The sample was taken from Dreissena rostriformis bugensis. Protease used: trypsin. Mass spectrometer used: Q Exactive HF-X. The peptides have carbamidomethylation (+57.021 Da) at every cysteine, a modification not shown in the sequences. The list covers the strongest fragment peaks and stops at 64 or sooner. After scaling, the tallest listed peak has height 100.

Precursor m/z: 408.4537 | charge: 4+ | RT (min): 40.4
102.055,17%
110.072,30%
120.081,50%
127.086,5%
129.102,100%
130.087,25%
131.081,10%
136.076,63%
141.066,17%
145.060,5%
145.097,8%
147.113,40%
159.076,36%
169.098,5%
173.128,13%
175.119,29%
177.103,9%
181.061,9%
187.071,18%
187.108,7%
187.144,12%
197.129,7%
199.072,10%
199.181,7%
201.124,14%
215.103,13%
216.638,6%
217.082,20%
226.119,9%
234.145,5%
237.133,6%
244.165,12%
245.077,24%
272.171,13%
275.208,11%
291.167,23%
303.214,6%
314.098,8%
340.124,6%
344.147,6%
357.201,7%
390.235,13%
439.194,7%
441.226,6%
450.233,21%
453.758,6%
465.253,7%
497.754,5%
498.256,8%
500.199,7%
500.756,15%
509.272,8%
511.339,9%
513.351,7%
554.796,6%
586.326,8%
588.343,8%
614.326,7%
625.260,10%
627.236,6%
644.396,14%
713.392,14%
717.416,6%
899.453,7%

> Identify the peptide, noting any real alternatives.
VDESSLTGESDHVKK (99%)

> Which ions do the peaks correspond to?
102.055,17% imm. E
110.072,30% imm. H
120.081,50% ?
127.086,5% ?
129.102,100% y1-H2O
130.087,25% y1-NH3
131.081,10% ?
136.076,63% ?
141.066,17% ?
145.060,5% ?
145.097,8% ?
147.113,40% y1
159.076,36% ?
169.098,5% ?
173.128,13% ?
175.119,29% ?
177.103,9% ?
181.061,9% ?
187.071,18% ?
187.108,7% a2
187.144,12% ?
197.129,7% ?
199.072,10% ?
199.181,7% ?
201.124,14% ?
215.103,13% b2
216.638,6% ?
217.082,20% ?
226.119,9% ?
234.145,5% ?
237.133,6% ?
244.165,12% ?
245.077,24% ?
272.171,13% ?
275.208,11% y2
291.167,23% ?
303.214,6% ?
314.098,8% ?
340.124,6% int(SDH)
344.147,6% b3
357.201,7% y6^2
390.235,13% ?
439.194,7% int(SDHV)
441.226,6% y8-H2O^2
450.233,21% y8^2
453.758,6% ?
465.253,7% ?
497.754,5% ?
498.256,8% ?
500.199,7% b5-H2O
500.756,15% y9^2
509.272,8% ?
511.339,9% y4
513.351,7% ?
554.796,6% ?
586.326,8% ?
588.343,8% ?
614.326,7% ?
625.260,10% ?
627.236,6% ?
644.396,14% ?
713.392,14% y6
717.416,6% ?
899.453,7% y8